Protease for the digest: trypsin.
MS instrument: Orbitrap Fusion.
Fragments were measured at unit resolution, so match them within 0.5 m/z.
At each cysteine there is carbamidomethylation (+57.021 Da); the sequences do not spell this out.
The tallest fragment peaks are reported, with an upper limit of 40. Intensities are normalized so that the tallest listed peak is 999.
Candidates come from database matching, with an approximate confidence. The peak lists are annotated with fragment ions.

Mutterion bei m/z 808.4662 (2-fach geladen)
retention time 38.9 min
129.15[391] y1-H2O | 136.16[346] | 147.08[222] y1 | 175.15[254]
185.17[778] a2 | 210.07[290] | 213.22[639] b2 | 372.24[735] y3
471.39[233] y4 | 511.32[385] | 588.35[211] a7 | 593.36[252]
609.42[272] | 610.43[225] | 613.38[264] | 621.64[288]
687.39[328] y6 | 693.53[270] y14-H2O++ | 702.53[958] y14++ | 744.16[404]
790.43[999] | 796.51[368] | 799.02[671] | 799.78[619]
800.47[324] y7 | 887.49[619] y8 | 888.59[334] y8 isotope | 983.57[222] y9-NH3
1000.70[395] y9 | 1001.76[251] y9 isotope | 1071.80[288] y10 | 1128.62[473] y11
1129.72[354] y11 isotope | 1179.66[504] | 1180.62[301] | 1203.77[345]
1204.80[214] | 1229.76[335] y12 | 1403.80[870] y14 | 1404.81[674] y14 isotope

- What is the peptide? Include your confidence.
  IVSSTGALSLSEVPKK
Estimated confidence: 0.99

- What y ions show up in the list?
  y1, y3, y4, y6, y7, y8, y9, y10, y11, y12 and y14.

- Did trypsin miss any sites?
  1 left uncut: after K15.

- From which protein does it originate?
  Dihydrolipoyl dehydrogenase 1, mitochondrial (LPD1, Q9M5K3), residues 201 to 216 (not unique: other genes encoding it, 1).

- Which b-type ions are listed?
  b2.